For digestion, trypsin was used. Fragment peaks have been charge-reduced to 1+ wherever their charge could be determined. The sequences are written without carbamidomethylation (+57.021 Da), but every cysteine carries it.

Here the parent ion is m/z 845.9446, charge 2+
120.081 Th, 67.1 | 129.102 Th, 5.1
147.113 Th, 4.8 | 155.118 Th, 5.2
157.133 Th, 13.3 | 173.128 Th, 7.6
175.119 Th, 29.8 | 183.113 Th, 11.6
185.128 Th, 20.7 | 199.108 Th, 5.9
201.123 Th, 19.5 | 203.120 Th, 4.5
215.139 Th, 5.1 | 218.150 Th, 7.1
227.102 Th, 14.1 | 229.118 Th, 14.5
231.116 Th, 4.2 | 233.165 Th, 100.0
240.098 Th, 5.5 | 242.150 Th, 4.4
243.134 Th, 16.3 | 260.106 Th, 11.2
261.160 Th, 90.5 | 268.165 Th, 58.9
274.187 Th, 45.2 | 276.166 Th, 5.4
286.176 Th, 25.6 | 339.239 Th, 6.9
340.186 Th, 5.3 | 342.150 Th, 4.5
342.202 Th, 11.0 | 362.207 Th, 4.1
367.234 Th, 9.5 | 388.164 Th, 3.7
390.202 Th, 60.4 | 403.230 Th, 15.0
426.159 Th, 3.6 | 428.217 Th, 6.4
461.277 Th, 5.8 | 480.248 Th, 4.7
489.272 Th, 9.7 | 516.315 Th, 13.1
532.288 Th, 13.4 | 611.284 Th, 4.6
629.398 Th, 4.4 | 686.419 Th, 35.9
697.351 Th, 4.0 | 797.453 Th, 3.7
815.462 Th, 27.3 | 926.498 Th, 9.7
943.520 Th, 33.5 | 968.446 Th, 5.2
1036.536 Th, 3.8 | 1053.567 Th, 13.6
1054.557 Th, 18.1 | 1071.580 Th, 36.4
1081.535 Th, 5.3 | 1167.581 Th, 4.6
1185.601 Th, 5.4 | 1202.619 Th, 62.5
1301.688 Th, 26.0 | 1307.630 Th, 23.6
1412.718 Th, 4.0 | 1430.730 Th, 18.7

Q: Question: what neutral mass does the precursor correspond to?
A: Taking the proton mass 1.00728 off the m/z and then multiplying by 2 gives 1689.875 Da.

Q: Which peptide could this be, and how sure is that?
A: FLEVMQQEGLLEVR
Est. probability: 99%
Close rivals: -

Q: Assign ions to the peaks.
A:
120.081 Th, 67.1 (imm F) | 129.102 Th, 5.1 (n/a)
147.113 Th, 4.8 (n/a) | 155.118 Th, 5.2 (n/a)
157.133 Th, 13.3 (n/a) | 173.128 Th, 7.6 (n/a)
175.119 Th, 29.8 (y1) | 183.113 Th, 11.6 (n/a)
185.128 Th, 20.7 (n/a) | 199.108 Th, 5.9 (n/a)
201.123 Th, 19.5 (internal EV-CO) | 203.120 Th, 4.5 (internal VM-CO)
215.139 Th, 5.1 (internal LE-CO) | 218.150 Th, 7.1 (n/a)
227.102 Th, 14.1 (n/a) | 229.118 Th, 14.5 (internal EV)
231.116 Th, 4.2 (internal VM) | 233.165 Th, 100.0 (a2)
240.098 Th, 5.5 (n/a) | 242.150 Th, 4.4 (n/a)
243.134 Th, 16.3 (internal LE) | 260.106 Th, 11.2 (internal MQ)
261.160 Th, 90.5 (b2) | 268.165 Th, 58.9 (n/a)
274.187 Th, 45.2 (y2) | 276.166 Th, 5.4 (n/a)
286.176 Th, 25.6 (n/a) | 339.239 Th, 6.9 (n/a)
340.186 Th, 5.3 (n/a) | 342.150 Th, 4.5 (n/a)
342.202 Th, 11.0 (internal LEV) | 362.207 Th, 4.1 (a3)
367.234 Th, 9.5 (n/a) | 388.164 Th, 3.7 (internal MQQ)
390.202 Th, 60.4 (b3) | 403.230 Th, 15.0 (y3)
426.159 Th, 3.6 (n/a) | 428.217 Th, 6.4 (internal QEGL)
461.277 Th, 5.8 (a4) | 480.248 Th, 4.7 (n/a)
489.272 Th, 9.7 (b4) | 516.315 Th, 13.1 (y4)
532.288 Th, 13.4 (n/a) | 611.284 Th, 4.6 (n/a)
629.398 Th, 4.4 (y5) | 686.419 Th, 35.9 (y6)
697.351 Th, 4.0 (n/a) | 797.453 Th, 3.7 (y7-H2O)
815.462 Th, 27.3 (y7) | 926.498 Th, 9.7 (y8-NH3)
943.520 Th, 33.5 (y8) | 968.446 Th, 5.2 (n/a)
1036.536 Th, 3.8 (n/a) | 1053.567 Th, 13.6 (y9-H2O)
1054.557 Th, 18.1 (y9-NH3) | 1071.580 Th, 36.4 (y9)
1081.535 Th, 5.3 (n/a) | 1167.581 Th, 4.6 (n/a)
1185.601 Th, 5.4 (y10-NH3) | 1202.619 Th, 62.5 (y10)
1301.688 Th, 26.0 (y11) | 1307.630 Th, 23.6 (n/a)
1412.718 Th, 4.0 (y12-H2O) | 1430.730 Th, 18.7 (y12)

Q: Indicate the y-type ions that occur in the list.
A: y1, y2, y3, y4, y5, y6, y7, y8, y9, y10, y11 and y12.

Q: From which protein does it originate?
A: SFRICE_015254 (SFRICE_015254, A0A2H1VTH1, Spodoptera frugiperda), residues 334 to 347; the same sequence is also encoded elsewhere (other genes: 1).

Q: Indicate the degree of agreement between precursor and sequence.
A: The calculated m/z equals 845.9453; accordingly, the error equals -0.8 ppm.

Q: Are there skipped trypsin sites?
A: There are none.